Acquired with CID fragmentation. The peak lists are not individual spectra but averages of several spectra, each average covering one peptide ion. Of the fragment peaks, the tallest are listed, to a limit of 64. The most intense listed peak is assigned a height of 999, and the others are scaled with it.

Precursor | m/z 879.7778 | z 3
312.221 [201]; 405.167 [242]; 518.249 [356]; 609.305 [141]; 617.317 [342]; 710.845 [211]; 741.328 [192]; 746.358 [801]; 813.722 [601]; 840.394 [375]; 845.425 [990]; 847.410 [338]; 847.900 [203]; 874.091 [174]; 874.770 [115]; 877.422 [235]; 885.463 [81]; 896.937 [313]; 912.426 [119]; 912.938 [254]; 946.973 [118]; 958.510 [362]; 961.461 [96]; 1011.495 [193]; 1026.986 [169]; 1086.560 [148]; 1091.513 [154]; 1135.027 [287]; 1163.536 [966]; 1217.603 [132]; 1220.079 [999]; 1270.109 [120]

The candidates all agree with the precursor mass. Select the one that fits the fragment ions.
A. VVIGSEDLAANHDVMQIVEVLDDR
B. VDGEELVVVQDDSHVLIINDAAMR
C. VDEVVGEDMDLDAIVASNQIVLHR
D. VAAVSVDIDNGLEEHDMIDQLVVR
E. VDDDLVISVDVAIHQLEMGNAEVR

Best fit: A
b and y ion matches: 20 for A, 0 for B, 0 for C, 0 for D and 0 for E.

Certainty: 99%
Peak annotations: 312.221 (b3); 405.167 (y3); 518.249 (y4); 609.305 (y10^2+); 617.317 (y5); 710.845 (b14^2+); 746.358 (y6); 813.722 (y22^3+); 840.394 (b16^2+); 845.425 (y7); 874.091 (p-17^3+); 877.422 (y15^2+); 896.937 (b17^2+); 912.938 (y16^2+); 958.510 (y8); 1026.986 (y18^2+); 1086.560 (y9); 1091.513 (y19^2+); 1135.027 (y20^2+); 1163.536 (y21^2+); 1217.603 (y10); 1220.079 (y22^2+)